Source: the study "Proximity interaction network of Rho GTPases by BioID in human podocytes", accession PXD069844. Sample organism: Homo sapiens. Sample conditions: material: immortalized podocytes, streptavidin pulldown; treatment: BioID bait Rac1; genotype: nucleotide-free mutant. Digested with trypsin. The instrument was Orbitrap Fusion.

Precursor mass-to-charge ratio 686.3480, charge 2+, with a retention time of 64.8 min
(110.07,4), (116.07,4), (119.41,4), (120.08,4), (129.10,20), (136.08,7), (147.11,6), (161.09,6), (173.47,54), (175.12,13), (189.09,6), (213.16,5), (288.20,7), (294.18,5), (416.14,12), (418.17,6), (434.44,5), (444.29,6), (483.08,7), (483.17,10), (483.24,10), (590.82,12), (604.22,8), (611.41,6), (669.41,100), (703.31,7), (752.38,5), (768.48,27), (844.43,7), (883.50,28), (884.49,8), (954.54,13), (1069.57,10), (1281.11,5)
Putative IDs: {"STNDADVPQGVIR": "confident, 99%"}
Modifications: none | Molecular formula: C56H94N18O22 | Theoretical neutral mass: 1370.6790 Da | Mass error: +1.8 ppm | Intensity explained: 56% | From protein: Rho GTPase-activating protein 18 (ARHGAP18, Q8N392) | Location: 568-580 | Neutral mass: 1370.681 Da | Stretches of unproven order: S1-T2, P8-Q9, G10-V11
What each peak is:
161.09  a2
175.12  y1
189.09  b2
213.16  VI internal
288.20  y2
416.14  NDAD internal
418.17  b4
444.29  y4
604.22  b6
669.41  y6
768.48  y7
883.50  y8
954.54  y9
1069.57  y10